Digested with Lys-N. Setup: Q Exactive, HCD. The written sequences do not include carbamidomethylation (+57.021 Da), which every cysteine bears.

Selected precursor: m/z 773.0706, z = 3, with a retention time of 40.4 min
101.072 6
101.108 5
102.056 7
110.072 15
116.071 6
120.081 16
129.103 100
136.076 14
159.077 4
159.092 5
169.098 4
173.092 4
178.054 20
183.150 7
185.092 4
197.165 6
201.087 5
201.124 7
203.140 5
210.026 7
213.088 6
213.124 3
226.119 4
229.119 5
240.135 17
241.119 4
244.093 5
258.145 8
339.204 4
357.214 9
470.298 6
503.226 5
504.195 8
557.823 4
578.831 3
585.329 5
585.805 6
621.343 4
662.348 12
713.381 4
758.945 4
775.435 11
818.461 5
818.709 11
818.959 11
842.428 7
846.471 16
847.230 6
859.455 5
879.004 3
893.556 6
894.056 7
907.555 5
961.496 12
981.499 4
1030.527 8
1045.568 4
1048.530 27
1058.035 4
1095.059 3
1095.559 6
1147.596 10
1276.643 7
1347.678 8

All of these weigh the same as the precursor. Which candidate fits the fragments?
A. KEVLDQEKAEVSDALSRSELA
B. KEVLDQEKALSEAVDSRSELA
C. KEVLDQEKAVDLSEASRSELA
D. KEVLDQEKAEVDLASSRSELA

KEVLDQEKAEVSDALSRSELA (A).

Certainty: 99%
Identified fragments: 203.140 is y2 | 662.348 is y6 | 775.435 is y7 | 846.471 is y8 | 961.496 is y9 | 1048.530 is y10 | 1147.596 is y11 | 1276.643 is y12 | 1347.678 is y13 | 1030.527 is y19++ | 1095.059 is y20++ | 258.145 is b2 | 357.214 is b3 | 470.298 is b4 | 585.329 is b5 | 713.381 is b6 | 842.428 is b7 | 585.805 is b10++ | 1058.035 is b19++ | 240.135 is b2-H2O | 241.119 is b2-NH3 | 339.204 is b3-H2O | 101.108 is a1 | 101.072 is Imm-Q | 102.056 is Imm-E | 1095.559 is y20++ isotope